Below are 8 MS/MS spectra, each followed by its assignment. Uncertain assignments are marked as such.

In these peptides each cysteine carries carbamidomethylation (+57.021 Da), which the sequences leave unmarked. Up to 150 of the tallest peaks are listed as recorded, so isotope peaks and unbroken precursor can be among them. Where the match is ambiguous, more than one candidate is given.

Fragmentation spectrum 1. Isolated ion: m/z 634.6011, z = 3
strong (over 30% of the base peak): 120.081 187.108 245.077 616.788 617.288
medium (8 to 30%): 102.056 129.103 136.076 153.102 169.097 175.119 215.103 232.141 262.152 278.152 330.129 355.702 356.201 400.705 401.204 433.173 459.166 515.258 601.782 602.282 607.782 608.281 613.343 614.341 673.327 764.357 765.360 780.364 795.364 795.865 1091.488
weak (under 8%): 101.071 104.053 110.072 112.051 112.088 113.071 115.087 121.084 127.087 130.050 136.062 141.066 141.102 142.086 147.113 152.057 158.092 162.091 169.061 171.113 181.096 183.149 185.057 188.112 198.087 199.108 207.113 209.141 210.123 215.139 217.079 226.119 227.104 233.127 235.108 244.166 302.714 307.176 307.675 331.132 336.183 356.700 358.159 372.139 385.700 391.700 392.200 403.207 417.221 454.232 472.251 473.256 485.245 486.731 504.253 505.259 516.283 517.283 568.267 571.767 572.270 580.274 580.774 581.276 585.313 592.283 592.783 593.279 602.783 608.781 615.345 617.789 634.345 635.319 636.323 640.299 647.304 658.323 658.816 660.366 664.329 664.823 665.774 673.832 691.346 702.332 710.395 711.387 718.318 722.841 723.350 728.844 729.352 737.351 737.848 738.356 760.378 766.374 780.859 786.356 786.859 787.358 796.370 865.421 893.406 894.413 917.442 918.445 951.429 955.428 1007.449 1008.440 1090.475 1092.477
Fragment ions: 175.119 -> y1, 262.152 -> y2, 665.774 -> y11++, 215.103 -> b2, 330.129 -> b3, 459.166 -> b4, 158.092 -> y1-NH3, 515.258 -> y5-H3PO4, 336.183 -> y6-H3PO4++, 400.705 -> y7-H3PO4++, 486.731 -> y9-H3PO4++, 568.267 -> y10-H3PO4++, 616.788 -> y11-H3PO4++, 673.327 -> y12-H3PO4++, 737.848 -> y13-H3PO4++, 795.364 -> y14-H3PO4++, 187.108 -> a2, 358.159 -> int. DEL, 433.173 -> int. PYGD, 718.318 -> int. PYGDER, 102.056 -> immonium E, 112.088 -> immonium R-NH3, 136.076 -> immonium Y, 188.112 -> a2 13C, 331.132 -> b3 13C, 401.204 -> y7-H3PO4++ 13C, 617.288 -> y11-H3PO4++ 13C, 617.789 -> y11-H3PO4++ 13C2, 673.832 -> y12-H3PO4++ 13C, 738.356 -> y13-H3PO4++ 13C, 795.865 -> y14-H3PO4++ 13C, 796.370 -> y14-H3PO4++ 13C2
Peptide call: DVDELPYGDERPS[+79.9663]SSR
P(correct): 50%
Close rivals: DVDELPYGDERPSS[+79.9663]SR 40%; DVDELPYGDERPSSS[+79.9663]R 5%

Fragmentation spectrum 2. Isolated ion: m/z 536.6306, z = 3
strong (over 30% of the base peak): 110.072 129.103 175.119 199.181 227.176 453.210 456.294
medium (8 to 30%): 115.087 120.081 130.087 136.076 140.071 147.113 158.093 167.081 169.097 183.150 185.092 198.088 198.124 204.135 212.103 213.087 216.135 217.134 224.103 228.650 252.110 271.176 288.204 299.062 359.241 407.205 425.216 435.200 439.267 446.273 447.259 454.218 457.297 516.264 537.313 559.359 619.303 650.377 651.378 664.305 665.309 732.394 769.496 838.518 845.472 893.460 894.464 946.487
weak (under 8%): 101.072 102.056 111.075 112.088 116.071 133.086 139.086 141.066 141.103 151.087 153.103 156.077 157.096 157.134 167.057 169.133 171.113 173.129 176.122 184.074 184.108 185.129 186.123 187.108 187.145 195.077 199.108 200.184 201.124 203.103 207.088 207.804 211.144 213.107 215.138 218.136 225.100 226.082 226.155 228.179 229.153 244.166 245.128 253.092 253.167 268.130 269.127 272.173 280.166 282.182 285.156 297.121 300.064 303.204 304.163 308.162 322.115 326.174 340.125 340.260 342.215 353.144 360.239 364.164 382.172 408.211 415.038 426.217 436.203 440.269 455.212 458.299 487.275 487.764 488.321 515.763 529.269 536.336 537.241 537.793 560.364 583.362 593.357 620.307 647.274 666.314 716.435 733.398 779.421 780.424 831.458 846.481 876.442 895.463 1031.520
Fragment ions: 175.119 -> y1, 288.204 -> y2, 359.241 -> y3, 446.273 -> y4, 559.359 -> y5, 769.496 -> y7, 158.093 -> y1-NH3, 271.176 -> y2-NH3, 342.215 -> y3-NH3, 838.518 -> y8-H3PO4, 213.087 -> b2-H2O, 326.174 -> b3-H2O, 1031.520 -> b9-H2O, 516.264 -> b9-H2O++, 102.056 -> a1, 203.103 -> a2, 112.088 -> immonium R-NH3, 176.122 -> y1 13C, 360.239 -> y3 13C, 560.364 -> y5 13C
Peptide call: ETLISKS[+79.9663]PILSALR
P(correct): 75%
Close rivals: ET[+79.9663]LISKSPILSALR 10%; ETLIS[+79.9663]KSPILSALR 10%

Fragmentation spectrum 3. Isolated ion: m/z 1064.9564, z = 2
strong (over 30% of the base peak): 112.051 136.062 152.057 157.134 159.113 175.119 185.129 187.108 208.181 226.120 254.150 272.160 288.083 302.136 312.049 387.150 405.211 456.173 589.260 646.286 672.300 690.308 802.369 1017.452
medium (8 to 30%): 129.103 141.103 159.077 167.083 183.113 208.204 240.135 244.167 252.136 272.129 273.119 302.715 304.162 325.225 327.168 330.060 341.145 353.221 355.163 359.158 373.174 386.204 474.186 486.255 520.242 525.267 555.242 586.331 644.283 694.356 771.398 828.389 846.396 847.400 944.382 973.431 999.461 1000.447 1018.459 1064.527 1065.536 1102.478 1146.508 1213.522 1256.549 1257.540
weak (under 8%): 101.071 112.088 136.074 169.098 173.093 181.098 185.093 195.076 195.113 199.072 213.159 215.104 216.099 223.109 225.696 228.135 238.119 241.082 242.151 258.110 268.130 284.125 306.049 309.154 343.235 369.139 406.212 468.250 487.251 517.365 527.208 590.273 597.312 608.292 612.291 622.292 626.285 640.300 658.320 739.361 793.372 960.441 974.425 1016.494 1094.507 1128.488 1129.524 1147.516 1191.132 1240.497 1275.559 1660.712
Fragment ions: 175.119 -> y1, 304.162 -> y2, 405.211 -> y3, 520.242 -> y4, 944.382 -> y8, 185.129 -> b2, 272.160 -> b3, 486.255 -> b5, 658.320 -> b7, 589.260 -> y5-H3PO4, 690.308 -> y6-H3PO4, 846.396 -> y8-H3PO4, 960.441 -> y9-H3PO4, 1017.452 -> y10-H3PO4, 1146.508 -> y11-H3PO4, 1660.712 -> y16-H3PO4, 254.150 -> b3-H2O, 353.221 -> b4-H2O, 468.250 -> b5-H2O, 525.267 -> b6-H2O, 640.300 -> b7-H2O, 739.361 -> b8-H2O, 157.134 -> a2, 244.167 -> a3, 272.129 -> int. VDG, 284.125 -> int. SVD-H2O, 288.083 -> int. DGD, 302.136 -> int. SVD, 359.158 -> int. SVDG, 373.174 -> int. ASVD, 387.150 -> int. VDGD, 101.071 -> immonium Q, 112.088 -> immonium R-NH3, 406.212 -> y3 13C, 590.273 -> y5-H3PO4 13C, 847.400 -> y8-H3PO4 13C, 1018.459 -> y10-H3PO4 13C, 1147.516 -> y11-H3PO4 13C
Peptide call: IASVDGDVQEGNGVTS[+79.9663]DTER
P(correct): 95%
Formula: C81H134N25O40P
Calculated monoisotopic mass: 2127.8958 Da
Precursor error: +1.2 ppm

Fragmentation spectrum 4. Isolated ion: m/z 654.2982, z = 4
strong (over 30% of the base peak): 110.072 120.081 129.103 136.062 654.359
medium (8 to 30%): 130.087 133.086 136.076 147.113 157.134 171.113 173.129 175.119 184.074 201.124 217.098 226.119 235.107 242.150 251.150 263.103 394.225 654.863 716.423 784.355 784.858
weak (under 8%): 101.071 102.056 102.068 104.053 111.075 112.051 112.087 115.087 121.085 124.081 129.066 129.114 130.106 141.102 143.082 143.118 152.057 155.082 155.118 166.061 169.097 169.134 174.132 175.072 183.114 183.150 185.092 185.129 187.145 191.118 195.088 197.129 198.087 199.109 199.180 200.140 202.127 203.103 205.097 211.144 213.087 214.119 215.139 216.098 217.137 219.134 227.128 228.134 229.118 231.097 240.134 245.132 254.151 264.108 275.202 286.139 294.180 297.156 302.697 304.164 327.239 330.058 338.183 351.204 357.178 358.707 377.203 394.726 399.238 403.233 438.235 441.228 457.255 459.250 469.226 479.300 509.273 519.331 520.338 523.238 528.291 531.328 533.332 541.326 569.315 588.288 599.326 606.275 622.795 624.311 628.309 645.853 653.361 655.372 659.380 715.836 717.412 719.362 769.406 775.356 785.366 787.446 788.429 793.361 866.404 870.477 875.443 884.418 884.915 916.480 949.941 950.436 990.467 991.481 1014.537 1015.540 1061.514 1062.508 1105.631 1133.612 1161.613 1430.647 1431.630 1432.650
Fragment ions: none made
Peptide call: unassigned

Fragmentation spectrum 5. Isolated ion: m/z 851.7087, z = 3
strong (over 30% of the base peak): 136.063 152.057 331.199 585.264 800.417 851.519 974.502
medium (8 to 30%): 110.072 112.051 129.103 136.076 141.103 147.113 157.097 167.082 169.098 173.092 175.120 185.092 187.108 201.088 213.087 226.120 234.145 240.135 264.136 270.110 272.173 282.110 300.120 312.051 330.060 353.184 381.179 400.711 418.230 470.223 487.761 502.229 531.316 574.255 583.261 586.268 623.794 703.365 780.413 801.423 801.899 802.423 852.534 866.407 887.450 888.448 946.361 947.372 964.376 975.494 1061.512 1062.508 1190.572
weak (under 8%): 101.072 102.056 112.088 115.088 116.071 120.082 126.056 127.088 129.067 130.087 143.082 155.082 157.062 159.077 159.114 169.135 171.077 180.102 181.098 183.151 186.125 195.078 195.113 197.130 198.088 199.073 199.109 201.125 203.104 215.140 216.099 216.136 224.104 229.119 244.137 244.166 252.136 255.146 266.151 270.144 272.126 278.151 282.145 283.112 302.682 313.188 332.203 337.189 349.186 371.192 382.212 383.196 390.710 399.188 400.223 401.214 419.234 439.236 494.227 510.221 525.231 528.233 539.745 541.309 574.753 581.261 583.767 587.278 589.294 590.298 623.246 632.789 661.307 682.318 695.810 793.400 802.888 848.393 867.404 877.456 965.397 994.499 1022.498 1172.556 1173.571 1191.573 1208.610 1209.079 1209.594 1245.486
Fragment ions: none made
Peptide call: no peptide assigned

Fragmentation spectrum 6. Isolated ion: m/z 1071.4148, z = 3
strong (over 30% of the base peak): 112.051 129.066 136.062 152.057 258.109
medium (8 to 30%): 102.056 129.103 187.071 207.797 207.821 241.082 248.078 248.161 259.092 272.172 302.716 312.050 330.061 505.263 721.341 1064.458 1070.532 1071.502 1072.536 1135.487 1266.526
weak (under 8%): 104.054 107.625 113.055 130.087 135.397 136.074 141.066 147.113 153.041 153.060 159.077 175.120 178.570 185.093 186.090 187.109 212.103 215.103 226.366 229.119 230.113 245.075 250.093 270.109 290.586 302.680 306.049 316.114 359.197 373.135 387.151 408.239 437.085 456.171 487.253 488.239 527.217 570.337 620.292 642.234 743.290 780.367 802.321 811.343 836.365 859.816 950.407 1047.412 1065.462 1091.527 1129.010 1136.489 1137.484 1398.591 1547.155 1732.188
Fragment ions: 147.113 -> y1, 248.161 -> y2, 505.263 -> y4, 620.292 -> y5, 721.341 -> y6, 836.365 -> y7, 950.407 -> y8, 1064.458 -> y9, 1135.487 -> y10, 1266.526 -> y11, 129.066 -> b2, 258.109 -> b3, 387.151 -> b4, 129.103 -> y1-H2O, 130.087 -> y1-NH3, 359.197 -> y3-H2O, 487.253 -> y4-H2O, 488.239 -> y4-NH3, 1047.412 -> y9-NH3, 527.217 -> b6-H2O, 642.234 -> b7-H2O, 743.290 -> b8-H3PO4, 230.113 -> a3, 316.114 -> int. GEE, 373.135 -> int. QED, 102.056 -> immonium E, 104.054 -> immonium M, 1065.462 -> y9 13C, 1136.489 -> y10 13C, 1137.484 -> y10 13C2
Peptide call: AGEEGTDT[+79.9663]PRAT[+79.9663]QEDVEMANNDTDQETK
P(correct): 70%
Close rivals: AGEEGT[+79.9663]DTPRAT[+79.9663]QEDVEMANNDTDQETK 15%; AGEEGT[+79.9663]DT[+79.9663]PRATQEDVEMANNDTDQETK 10%

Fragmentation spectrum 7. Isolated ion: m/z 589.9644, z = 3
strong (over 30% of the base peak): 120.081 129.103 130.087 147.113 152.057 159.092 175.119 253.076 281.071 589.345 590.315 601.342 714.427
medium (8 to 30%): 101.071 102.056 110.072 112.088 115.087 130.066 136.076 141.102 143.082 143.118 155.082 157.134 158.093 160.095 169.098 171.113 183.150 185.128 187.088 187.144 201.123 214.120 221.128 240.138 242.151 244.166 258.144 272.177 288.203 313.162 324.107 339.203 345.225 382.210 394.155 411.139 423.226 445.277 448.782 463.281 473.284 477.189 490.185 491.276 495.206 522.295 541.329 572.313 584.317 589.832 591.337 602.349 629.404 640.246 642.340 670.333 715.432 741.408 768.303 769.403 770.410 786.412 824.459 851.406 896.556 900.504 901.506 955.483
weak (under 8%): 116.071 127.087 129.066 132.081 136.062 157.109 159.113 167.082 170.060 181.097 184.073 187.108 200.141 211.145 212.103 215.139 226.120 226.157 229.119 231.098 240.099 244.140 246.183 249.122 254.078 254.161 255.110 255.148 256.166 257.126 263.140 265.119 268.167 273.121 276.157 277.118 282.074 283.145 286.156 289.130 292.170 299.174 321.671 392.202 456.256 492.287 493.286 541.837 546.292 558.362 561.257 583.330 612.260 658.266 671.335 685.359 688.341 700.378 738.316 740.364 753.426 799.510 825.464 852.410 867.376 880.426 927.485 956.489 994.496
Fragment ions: none made
Peptide call: unidentified

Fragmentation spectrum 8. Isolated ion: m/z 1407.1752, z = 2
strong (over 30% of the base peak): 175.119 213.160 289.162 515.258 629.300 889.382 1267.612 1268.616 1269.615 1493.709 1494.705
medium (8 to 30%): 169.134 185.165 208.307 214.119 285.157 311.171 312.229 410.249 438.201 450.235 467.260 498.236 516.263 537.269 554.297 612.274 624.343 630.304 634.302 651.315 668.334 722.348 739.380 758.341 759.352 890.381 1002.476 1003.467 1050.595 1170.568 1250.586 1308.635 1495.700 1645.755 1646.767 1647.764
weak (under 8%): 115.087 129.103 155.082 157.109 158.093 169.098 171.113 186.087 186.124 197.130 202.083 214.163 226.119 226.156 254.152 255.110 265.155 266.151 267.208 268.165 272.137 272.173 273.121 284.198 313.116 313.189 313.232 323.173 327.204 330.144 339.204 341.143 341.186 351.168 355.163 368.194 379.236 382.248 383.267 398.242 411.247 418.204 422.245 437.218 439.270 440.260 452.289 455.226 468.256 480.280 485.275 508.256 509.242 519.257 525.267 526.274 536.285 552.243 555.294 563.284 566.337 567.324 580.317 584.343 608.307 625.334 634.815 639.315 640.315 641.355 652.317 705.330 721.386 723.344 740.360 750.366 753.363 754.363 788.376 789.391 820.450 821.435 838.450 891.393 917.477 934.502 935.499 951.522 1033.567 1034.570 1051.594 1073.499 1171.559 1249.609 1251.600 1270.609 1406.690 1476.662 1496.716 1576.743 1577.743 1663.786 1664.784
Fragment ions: none made
Peptide call: not identified

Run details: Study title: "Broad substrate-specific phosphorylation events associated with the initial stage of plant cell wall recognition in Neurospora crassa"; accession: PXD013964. The biological material was derived from Neurospora crassa. The instrument was Q Exactive.